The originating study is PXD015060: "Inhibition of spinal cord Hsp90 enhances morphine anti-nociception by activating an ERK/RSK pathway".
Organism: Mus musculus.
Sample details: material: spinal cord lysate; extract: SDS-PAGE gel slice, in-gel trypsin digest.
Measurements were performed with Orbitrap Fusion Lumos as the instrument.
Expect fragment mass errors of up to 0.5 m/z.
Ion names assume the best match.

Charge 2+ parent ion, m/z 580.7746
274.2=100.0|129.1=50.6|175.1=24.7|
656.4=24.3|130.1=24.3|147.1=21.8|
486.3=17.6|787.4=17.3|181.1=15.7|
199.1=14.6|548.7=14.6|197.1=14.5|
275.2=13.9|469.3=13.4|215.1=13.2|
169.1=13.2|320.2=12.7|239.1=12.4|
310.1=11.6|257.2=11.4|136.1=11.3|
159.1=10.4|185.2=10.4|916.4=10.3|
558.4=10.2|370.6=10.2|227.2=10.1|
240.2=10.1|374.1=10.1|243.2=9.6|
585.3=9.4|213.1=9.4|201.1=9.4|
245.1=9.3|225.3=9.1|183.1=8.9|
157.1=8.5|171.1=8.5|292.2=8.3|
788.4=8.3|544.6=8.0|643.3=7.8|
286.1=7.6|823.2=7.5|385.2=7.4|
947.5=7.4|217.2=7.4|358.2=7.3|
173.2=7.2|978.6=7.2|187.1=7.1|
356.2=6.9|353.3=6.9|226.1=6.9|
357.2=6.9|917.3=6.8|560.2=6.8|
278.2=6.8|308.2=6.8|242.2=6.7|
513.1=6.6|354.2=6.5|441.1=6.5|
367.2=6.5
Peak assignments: {"y_1-H2O": 157.1, "y_1": 175.1, "a_2": 217.2, "b_2-H2O": 227.2, "b_2": 245.1, "y_2-NH3": 257.2, "y_2": 274.2, "b_3-H2O": 356.2, "b_3": 374.1, "y_7-H2O²⁺": 385.2, "y_4": 486.3, "y_5": 585.3, "y_6": 656.4, "y_7": 787.4, "y_7 isotope": 788.4, "y_8": 916.4, "y_8 isotope": 917.3}
Plausible peptides:
1. M[+15.9949]PEMAVPDVR, 99%
Formula: C48H81N13O16S2
Calculated mass: 1159.5366 Da
Error: -1.7 ppm
Protein: Periaxin (Prx, O55103)
Location: 622-631